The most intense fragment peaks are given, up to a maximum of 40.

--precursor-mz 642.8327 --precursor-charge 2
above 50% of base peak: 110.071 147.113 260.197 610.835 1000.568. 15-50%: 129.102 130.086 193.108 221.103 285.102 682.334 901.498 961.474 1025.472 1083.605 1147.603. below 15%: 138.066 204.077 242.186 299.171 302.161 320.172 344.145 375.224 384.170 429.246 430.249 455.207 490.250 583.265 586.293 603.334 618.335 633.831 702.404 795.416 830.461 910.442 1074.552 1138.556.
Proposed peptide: HM(ox)VAQVIDDIK (prob. 0.99)
PTMs: oxidation on M2
Precursor error: -2.7 ppm
Share of listed intensity explained: 92%
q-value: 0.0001
Protein: Large ribosomal subunit protein uL18 (rplR, A0A2A2UIH9)
Organism: Streptomyces albidoflavus
Stretches of unproven order: none
Marked peaks: imm. H (110.071), y1-H2O (129.102), y1-NH3 (130.086), y1 (147.113), b2-CH4SO (221.103), y2-H2O (242.186), y2 (260.197), b2 (285.102), internal VAQ (299.171), b3-CH4SO (320.172), internal IDD (344.145), y3 (375.224), b3 (384.170), b4 (455.207), y4 (490.250), b5 (583.265), y5 (603.334), prec-CH4SO²⁺ (610.835), b6-CH4SO (618.335), prec-H2O²⁺ (633.831), b6 (682.334), y6 (702.404), b7 (795.416), y7 (830.461), y8 (901.498), b8 (910.442), b9-CH4SO (961.474), y9 (1000.568), b9 (1025.472), b10-CH4SO (1074.552), y10-CH4SO (1083.605), b10 (1138.556), y10 (1147.603)

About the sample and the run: The digestion used trypsin. Instrument = Orbitrap Exploris 480; fragmentation = HCD.